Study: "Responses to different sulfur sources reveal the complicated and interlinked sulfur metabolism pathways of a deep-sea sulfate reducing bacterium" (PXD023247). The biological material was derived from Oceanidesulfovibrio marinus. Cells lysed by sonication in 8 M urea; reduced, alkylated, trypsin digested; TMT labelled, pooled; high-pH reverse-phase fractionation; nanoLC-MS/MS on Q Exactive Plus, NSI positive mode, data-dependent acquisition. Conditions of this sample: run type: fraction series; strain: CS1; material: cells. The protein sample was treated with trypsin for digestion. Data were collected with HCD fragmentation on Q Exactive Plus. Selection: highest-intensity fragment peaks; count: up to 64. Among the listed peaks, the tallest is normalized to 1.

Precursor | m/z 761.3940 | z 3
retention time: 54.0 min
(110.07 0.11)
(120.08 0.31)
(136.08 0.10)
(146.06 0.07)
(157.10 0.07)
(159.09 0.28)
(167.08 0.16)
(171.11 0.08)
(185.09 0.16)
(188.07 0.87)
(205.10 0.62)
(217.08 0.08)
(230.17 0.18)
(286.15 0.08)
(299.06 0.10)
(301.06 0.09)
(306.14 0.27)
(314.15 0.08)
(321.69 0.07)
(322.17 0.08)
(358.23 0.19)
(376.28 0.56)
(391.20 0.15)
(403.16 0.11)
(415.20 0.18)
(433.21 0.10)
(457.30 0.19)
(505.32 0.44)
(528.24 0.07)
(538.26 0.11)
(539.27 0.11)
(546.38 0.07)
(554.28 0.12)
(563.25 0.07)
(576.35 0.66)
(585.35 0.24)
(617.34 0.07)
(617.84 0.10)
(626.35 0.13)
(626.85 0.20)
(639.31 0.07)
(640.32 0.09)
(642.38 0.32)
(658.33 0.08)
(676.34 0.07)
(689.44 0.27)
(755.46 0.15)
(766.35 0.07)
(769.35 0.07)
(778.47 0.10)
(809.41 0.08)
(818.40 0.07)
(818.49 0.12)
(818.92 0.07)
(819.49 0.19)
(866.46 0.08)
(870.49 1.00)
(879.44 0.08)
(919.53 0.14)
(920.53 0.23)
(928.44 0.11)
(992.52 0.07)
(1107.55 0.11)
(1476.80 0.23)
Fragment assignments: {"205.10": "y1", "306.14": "y2", "358.23": "b1", "457.30": "b2", "585.35": "b3", "642.38": "b4", "755.46": "b5", "870.49": "b6", "403.16": "y3-H2O", "809.41": "b13-H2O²⁺", "528.24": "int PPFAD", "110.07": "imm. H", "120.08": "imm. F", "159.09": "imm. W", "230.17": "tag ion"}
Top candidate: [TMT6plex]-QVQGIDPPFADHTLIDTW (0.99)
PTMs: a TMT 6/10/11-plex tag on the N-terminus; Theoretical neutral mass: 2281.1582 Da; Precursor mass error: +0.9 ppm; Cleavages seen: 8 of 17; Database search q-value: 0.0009; From protein: Uncharacterized protein (DQK91_06495, A0A6P1ZLJ5); Location: 62-79; Organism: Oceanidesulfovibrio marinus; Measured neutral mass: 2281.160 Da; Specificity: one end was not made by the enzyme; Residues whose order the peaks leave open: P7-D16